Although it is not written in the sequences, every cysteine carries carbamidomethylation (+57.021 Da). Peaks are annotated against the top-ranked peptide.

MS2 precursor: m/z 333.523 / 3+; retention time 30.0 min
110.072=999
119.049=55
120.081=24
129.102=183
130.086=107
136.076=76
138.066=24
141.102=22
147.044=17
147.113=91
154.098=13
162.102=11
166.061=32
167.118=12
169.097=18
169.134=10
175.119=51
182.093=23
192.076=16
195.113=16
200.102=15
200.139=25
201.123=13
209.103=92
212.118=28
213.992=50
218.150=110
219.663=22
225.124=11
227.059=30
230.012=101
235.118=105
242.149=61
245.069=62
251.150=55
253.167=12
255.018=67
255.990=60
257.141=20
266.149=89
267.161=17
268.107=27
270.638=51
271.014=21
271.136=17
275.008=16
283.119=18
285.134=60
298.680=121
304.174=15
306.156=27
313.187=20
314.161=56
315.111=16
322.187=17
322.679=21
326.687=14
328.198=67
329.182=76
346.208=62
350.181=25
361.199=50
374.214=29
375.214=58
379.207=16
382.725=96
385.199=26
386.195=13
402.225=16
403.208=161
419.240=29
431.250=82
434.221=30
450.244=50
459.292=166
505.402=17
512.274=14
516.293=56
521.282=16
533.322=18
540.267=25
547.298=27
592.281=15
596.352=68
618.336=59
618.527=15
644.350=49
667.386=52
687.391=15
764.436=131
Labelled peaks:
  147.113 y1 +K
  218.150 y2 +A
  346.208 y3 +Q
  459.292 y4 +L
  596.352 y5 +H
  298.680 y5++
  667.386 y6 +A
  764.436 y7 +P
  382.725 y7++
  431.250 y8++ +P
  235.118 b2 +HP
  403.208 b4 +PA
  540.267 b5 +H
  270.638 b5++
  129.102 y1-H2O
  130.086 y1-NH3
  200.139 y2-H2O
  201.123 y2-NH3
  328.198 y3-H2O
  329.182 y3-NH3
  374.214 y7-NH3++
  314.161 b3-H2O
  385.199 b4-H2O
  304.174 a3
  375.214 a4
  512.274 a5
  141.102 internal-PA-CO
  167.118 internal-PP-CO
  169.097 internal-PA
  195.113 internal-PP
  200.102 internal-QA
  209.103 internal-AH
  242.149 internal-LQ
  251.150 internal-HL
  266.149 internal-PPA
  306.156 internal-PAH
  313.187 internal-LQA
  322.187 internal-AHL
  379.207 internal-HLQ
  419.240 internal-PAHL
  450.244 internal-AHLQ
  516.293 internal-PPAHL
  547.298 internal-PAHLQ
  618.336 internal-PAHLQA
  644.350 internal-PPAHLQ
  110.072 imm H
Assignment: HPPAHLQAK (prob. 0.99)
Share of listed intensity explained: 75%
Bond coverage: 8 of 8
Measured neutral mass: 997.547 Da

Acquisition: The specimen is from Homo sapiens. Fragmentation technique: HCD.